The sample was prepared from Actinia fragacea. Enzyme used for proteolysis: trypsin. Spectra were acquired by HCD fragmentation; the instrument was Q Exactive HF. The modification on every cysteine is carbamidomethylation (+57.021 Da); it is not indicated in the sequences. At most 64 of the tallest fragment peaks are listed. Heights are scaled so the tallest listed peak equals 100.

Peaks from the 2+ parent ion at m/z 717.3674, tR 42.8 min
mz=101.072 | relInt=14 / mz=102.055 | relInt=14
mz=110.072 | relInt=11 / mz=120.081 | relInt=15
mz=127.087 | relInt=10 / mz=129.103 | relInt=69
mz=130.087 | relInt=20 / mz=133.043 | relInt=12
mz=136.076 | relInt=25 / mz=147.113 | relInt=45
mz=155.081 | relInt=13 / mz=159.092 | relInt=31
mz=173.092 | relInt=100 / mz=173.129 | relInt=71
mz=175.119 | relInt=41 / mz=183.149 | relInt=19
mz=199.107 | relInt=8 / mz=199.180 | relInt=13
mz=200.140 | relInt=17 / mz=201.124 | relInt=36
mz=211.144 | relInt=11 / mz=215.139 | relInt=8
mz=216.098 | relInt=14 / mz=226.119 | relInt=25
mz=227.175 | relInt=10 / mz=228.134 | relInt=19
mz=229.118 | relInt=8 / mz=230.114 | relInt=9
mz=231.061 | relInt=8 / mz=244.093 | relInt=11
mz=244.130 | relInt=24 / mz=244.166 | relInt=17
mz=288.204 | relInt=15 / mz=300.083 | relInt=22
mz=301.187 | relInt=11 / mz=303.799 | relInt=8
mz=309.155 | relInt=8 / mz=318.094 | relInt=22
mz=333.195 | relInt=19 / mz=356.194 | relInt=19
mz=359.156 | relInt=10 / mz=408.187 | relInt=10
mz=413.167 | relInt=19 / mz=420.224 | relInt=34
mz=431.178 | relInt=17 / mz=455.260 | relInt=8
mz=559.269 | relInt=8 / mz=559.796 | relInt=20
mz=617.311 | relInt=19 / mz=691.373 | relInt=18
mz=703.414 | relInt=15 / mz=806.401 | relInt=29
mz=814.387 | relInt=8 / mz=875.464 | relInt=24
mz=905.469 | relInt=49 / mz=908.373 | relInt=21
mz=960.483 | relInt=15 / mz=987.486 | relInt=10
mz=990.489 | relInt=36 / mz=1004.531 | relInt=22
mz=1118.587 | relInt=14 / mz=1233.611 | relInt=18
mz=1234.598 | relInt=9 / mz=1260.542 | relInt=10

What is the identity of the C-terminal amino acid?
K (lysine).

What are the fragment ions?
  173.129 a2
  129.103 y1-H2O
  147.113 y1
  201.124 b2
  990.489 y9
  420.224 y3
  159.092 imm W
  875.464 y8
  559.796 y10²⁺
  130.087 y1-NH3
  333.195 y2
  617.311 y11²⁺
  1233.611 y11
  703.414 y6
  1118.587 y10
  359.156 int(DKD)
  559.269 b5

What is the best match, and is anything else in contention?
SIDKDGDGLISWK
Confidence: 0.99

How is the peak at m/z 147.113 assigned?
m/z 147.113 is identified as y1, representing the last residue (K), charge 1+.

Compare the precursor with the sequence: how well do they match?
The m/z should be 717.3672 in theory, so the error is +0.3 ppm.

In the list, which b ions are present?
b2 and b5.